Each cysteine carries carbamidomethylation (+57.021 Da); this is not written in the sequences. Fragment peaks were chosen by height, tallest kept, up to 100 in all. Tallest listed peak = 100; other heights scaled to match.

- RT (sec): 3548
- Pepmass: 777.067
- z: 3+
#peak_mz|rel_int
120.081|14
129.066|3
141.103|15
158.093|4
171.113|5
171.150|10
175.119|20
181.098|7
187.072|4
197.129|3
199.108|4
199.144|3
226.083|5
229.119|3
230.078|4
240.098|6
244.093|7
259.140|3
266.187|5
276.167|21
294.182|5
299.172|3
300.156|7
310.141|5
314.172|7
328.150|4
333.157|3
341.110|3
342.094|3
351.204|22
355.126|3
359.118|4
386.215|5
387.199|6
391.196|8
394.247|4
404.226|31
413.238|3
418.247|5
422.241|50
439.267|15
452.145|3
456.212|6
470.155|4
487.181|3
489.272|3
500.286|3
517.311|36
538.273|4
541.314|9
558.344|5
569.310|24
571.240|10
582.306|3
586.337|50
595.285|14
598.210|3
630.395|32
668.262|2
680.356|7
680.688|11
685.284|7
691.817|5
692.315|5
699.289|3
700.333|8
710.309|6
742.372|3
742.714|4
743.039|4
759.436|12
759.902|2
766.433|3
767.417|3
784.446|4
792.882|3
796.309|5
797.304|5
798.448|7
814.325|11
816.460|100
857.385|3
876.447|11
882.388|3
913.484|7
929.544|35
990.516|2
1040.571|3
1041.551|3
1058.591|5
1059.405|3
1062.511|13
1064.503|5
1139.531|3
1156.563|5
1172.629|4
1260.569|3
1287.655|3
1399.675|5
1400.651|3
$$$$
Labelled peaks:
175.12	y1
276.17	y2
404.23	y3
517.31	y4
630.40	y5
759.44	y6
816.46	y7
929.54	y8
1058.59	y9
1172.63	y10
1287.66	y11
199.11	b2
158.09	y1-NH3
259.14	y2-NH3
386.22	y3-H2O
387.20	y3-NH3
500.29	y4-NH3
798.45	y7-H2O
1040.57	y9-H2O
1041.55	y9-NH3
181.10	b2-H2O
294.18	b3-H2O
351.20	b4-H2O
422.24	b5-H2O
569.31	b6-H2O
767.42	b8-H2O
1139.53	b11-H2O
171.11	a2
129.07	int GA
187.07	int GE
230.08	int DN
244.09	int QD
299.17	int GIGA
300.16	int EIG
310.14	int PTE-H2O
328.15	int PTE
341.11	int DNE-H2O
359.12	int DNE
413.24	int IGEL
456.21	int PTEQ
487.18	int EQDN
571.24	int PTEQD
685.28	int PTEQDN
120.08	imm(F)
Rank 1: [+42.0106]-VGIGAFPTEQDNEIGELLQTR
P(correct): 0.90
Not ruled out: n/a
Mods: acetylation on the N-terminus | Molecular formula: C101H161N27O36 | Calculated monoisotopic mass: 2328.1598 Da | Explained intensity: 61% | Cleavages seen: 12 of 20 | Source protein: Adenylosuccinate synthetase isozyme 2 (ADSS2, P30520) | Location: 304-324 | Precursor neutral mass: 2328.179 Da | Order not shown by the fragments: V1-G2, I3-Q10

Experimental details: Biological source: Homo sapiens. Enzyme: trypsin. The fragmentation method was HCD.